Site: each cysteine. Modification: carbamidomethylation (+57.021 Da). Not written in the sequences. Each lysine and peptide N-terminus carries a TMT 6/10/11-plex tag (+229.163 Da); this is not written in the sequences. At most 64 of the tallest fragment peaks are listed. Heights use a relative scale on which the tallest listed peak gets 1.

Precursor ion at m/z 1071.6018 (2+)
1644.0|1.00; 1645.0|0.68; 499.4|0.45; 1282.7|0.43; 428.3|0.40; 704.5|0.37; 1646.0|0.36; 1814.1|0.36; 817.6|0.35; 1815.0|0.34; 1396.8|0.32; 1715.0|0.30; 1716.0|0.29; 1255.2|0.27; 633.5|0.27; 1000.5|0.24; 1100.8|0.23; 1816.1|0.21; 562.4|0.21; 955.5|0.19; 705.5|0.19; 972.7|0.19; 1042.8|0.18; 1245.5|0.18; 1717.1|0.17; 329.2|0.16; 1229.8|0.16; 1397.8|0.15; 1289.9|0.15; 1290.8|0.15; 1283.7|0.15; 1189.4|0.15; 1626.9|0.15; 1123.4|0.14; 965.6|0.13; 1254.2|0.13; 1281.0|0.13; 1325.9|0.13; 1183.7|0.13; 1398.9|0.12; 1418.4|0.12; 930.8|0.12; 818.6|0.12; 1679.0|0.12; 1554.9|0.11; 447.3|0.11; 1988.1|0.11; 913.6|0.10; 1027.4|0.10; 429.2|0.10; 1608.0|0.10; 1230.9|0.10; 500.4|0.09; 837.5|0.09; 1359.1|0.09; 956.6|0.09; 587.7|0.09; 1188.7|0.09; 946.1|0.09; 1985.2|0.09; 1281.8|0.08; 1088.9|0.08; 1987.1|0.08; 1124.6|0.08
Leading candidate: VVAPSTEEQASLLLATQR
How sure: 90%
Modifications: only the fixed ones
Formula: C90[13C]4H161N24[15N]O31
Share of listed intensity explained: 41%
Cleavages seen: 7 of 17
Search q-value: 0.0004
Protein's organism: Pelagomonas calceolata
Precursor neutral mass: 2141.189 Da
Residues the ladder does not order: P4-E7, A10-L13, L14-R18
Ion assignments:
* 972.7 = y9
* 1100.8 = y10
* 1229.8 = y11
* 1644.0 = y15
* 1715.0 = y16
* 1814.1 = y17
* 428.3 = b2
* 499.4 = b3
* 913.6 = b7
* 1042.8 = b8
* 1554.9 = b13
* 1626.9 = y15-NH3
* 429.2 = b2 isotope
* 500.4 = b3 isotope
* 1230.9 = y11 isotope
* 1645.0 = y15 isotope
* 1716.0 = y16 isotope
* 1815.0 = y17 isotope

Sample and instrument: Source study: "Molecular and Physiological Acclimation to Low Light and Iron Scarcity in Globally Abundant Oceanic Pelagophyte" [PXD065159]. The analysed material came from Pelagomonas calceolata. Sample details: strain: CCMP1756; material: cells; medium: Aquil synthetic seawater; mixed conditions: iron replete, deplete and resupply at high and low light, day and night, plus pooled reference; fraction: 9. The peptides come from proteins digested with trypsin. Data were collected with CID fragmentation on LTQ Orbitrap Velos. Low-resolution MS/MS; allow 0.5 m/z on fragment masses.